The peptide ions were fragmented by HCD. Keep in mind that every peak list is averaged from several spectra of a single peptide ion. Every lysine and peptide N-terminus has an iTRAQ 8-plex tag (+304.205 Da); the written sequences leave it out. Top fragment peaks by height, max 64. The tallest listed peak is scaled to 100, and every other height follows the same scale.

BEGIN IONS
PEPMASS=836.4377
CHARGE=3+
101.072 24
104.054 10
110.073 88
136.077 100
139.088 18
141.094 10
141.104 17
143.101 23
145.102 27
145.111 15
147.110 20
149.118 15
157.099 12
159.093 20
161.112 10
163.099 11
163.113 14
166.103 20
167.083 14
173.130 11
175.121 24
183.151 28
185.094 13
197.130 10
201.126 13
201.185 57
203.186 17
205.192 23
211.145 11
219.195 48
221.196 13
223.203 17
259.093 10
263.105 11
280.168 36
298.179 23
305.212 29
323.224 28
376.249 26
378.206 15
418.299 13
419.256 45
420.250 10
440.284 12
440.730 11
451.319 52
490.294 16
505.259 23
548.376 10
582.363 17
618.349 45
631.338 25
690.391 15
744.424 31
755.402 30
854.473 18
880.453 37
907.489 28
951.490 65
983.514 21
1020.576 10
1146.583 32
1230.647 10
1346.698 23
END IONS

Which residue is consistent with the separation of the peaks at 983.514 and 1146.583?
Peak-to-peak difference 163.069; matches tyrosine (Y), residue mass 163.063.

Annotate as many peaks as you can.
101.07 imm(Q) | 110.07 imm(H) | 136.08 imm(Y) | 159.09 imm(W) | 175.12 y1+ | 280.17 PIS-H2O internal | 298.18 PIS internal | 305.21 intact tag | 376.25 b1+ | 378.21 y6++ | 490.29 b2+ | 505.26 y4+ | 618.35 b3+ | 755.40 y6+ | 854.47 y7+ | 880.45 b5+ | 951.49 b6+ | 983.51 y8+ | 1146.58 y9+ | 1230.65 b9-H2O+ | 1346.70 y11+

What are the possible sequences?
ANQFDAPISIYEVHLGSWR - 0.99

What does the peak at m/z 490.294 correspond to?
Peak at m/z 490.294, assigned b2+: the first 2 residues (AN), charge 1+.

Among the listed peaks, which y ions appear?
y1, y4, y6, y7, y8, y9 and y11.